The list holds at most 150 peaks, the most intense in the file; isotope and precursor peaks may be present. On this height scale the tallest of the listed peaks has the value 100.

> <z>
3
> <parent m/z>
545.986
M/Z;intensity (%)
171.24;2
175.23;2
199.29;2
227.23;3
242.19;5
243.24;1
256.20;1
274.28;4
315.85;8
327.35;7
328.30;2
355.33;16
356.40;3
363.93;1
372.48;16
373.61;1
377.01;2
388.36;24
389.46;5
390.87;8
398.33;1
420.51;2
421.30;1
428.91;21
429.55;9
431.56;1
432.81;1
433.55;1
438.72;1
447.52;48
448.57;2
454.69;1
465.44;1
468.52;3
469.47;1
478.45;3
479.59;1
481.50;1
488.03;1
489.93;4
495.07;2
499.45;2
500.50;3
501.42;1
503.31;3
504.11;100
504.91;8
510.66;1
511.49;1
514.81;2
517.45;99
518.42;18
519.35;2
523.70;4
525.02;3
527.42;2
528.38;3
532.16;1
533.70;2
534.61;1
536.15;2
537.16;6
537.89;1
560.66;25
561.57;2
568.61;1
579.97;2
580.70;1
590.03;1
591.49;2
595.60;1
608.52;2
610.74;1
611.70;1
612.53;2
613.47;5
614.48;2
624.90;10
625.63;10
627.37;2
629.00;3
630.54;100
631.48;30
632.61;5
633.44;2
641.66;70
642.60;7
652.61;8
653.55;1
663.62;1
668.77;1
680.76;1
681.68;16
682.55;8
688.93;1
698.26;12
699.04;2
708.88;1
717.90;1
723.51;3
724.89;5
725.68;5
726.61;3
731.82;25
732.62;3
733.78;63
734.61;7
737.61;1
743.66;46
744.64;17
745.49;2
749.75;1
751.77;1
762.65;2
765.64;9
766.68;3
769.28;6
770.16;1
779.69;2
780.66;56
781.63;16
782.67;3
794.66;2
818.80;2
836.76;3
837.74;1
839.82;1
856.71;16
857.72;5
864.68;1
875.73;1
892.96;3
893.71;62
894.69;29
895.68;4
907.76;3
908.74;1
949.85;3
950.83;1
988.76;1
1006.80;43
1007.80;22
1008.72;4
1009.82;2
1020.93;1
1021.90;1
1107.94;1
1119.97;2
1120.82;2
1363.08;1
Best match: VAALPDGGVLLLENVR [confident]
Molecular formula: C73H126N20O22 | Explained intensity: 79% | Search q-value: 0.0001
Identified fragments:
504.11  b11++
630.54  y5+
517.45  y4+
641.66  y12++
733.78  y14++
893.71  b10+
780.66  b9+
447.52  b10++
743.66  y6+
1006.80  b11+
631.48  y5+ 13C
894.69  b10+ 13C
560.66  b12++
731.82  b15++
388.36  y3+
1007.80  b11+ 13C
428.91  y7++
518.42  y4+ 13C
744.64  y6+ 13C
781.63  b9+ 13C
355.33  b4+
856.71  y7+
372.48  y6++
698.26  y13++
624.90  b13++
390.87  b9++
315.85  y5++
769.28  y15++
857.72  y7+ 13C
389.46  y3+ 13C
613.47  y5-NH3+
274.28  y2+
500.50  y4-NH3+
478.45  y8++
356.40  b4+ 13C
175.23  y1+
612.53  y5-H2O+
171.24  b2+
495.07  b11-H2O++
614.48  y5-NH3+ 13C
501.42  y4-NH3+ 13C

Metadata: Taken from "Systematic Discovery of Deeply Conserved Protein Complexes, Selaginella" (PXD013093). The sample was taken from Selaginella moellendorffii. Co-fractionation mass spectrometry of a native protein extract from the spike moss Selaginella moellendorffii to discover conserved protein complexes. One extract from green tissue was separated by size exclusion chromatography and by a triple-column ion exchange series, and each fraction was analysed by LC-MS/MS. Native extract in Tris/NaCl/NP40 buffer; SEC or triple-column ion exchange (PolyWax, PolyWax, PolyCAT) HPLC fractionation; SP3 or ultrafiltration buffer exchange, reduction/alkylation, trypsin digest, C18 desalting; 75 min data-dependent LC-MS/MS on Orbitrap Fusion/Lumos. Experimental condition: run type: fraction series; material: green tissue; extract: native protein extract, size exclusion chromatography; fraction: SEC fraction 26. Proteins were proteolysed with trypsin. Instrument | Orbitrap Fusion Lumos. The fragment scans are low resolution (about ±0.5 m/z).